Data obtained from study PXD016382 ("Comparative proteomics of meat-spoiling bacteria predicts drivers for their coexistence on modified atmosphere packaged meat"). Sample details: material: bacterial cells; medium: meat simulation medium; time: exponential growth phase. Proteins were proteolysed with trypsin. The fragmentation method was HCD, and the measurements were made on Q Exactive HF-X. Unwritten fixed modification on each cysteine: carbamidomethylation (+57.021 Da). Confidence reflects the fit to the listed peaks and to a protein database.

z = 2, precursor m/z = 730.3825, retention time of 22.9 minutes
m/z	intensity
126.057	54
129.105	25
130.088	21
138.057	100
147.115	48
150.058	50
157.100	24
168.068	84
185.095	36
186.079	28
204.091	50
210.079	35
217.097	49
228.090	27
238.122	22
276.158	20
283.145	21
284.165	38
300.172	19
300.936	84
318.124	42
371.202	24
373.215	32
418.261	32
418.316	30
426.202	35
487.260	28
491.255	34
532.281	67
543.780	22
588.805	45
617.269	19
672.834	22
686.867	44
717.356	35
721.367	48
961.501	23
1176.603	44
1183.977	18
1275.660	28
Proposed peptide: SPVSQNKVESGAEK
Confidence: 0.99
Chemical formula: C60H102N18O24; Calculated monoisotopic mass: 1458.7314 Da; Precursor error: +13.0 ppm; Explained intensity: 33%; Protein match: ATP-dependent DNA helicase (pcrA, A0AAW9K382); Neutral mass: 1458.750 Da; Order not shown by the fragments: S4-Q5, N6-K7, V8-E9, S10-A12
Fragment annotation:
y1+: 147.115
y2+: 276.158
y5+: 491.255
y9+: 961.501
y11+: 1176.603
y11++: 588.805
y12+: 1275.660
y13++: 686.867
b2+: 185.095
b3+: 284.165
b7++: 371.202
y1-H2O+: 129.105
y1-NH3+: 130.088
a2+: 157.100
parent-H2O++: 721.367